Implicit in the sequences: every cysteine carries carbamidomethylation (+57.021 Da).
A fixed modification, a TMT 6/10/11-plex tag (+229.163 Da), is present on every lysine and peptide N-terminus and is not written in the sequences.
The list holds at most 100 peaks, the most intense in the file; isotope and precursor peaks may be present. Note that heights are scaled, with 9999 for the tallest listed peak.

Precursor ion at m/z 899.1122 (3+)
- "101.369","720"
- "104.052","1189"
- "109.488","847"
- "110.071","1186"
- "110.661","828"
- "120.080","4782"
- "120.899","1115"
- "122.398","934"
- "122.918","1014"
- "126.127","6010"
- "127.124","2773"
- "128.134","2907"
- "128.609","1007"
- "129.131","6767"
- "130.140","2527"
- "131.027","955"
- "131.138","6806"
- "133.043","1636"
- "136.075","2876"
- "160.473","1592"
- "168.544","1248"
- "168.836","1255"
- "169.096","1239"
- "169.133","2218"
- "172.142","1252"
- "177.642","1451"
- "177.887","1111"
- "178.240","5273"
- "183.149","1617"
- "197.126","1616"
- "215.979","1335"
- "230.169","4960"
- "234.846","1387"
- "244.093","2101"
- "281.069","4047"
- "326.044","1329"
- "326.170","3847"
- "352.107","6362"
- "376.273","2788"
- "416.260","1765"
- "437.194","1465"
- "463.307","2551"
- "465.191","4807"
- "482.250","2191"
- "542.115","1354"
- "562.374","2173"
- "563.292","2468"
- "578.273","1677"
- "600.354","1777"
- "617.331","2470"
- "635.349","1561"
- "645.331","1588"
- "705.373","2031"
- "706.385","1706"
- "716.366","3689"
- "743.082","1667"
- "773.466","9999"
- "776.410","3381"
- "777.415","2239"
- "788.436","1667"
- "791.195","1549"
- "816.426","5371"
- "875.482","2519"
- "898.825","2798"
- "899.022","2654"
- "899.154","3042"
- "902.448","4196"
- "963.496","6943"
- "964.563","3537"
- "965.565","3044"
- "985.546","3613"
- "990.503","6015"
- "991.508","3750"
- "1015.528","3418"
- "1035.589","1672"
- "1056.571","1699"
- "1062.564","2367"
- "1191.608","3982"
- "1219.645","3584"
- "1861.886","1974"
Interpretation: ELQSEFVEVM[+15.9949]NEIWANDQIR
P(correct): 99%
Modified residues: oxidation on M10; Molecular formula: C115[13C]4H184N29[15N]O39S; Theoretical neutral mass: 2694.3162 Da; Bonds covered: 10 of 19; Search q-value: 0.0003; From protein: enoyl-CoA hydratase (HADHA, A0ABI7XMS2); Measured neutral mass: 2694.315 Da; Stretches of unproven order: E1-Q3, S4-E5, V9-E12, N16-D17, Q18-R20
Peaks accounted for: 416.260 is y3 +QIR, 645.331 is y5 +ND, 716.366 is y6 +A, 902.448 is y7 +W, 1015.528 is y8 +I, 600.354 is b3 +ELQ, 816.426 is b5 +SE, 963.496 is b6 +F, 1062.564 is b7 +V, 1191.608 is b8 +E, 1861.886 is y15-H2O, 788.436 is a5, 104.052 is immonium M, 120.080 is immonium F, 230.169 is cleaved tag, 126.127 is reporter ion, 127.124 is reporter ion, 128.134 is reporter ion, 129.131 is reporter ion, 130.140 is reporter ion, 131.138 is reporter ion

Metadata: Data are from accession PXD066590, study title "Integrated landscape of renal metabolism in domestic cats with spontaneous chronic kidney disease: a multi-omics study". The sample analysed here came from Felis catus. For digestion, trypsin was used. MS instrument: Orbitrap Fusion Lumos.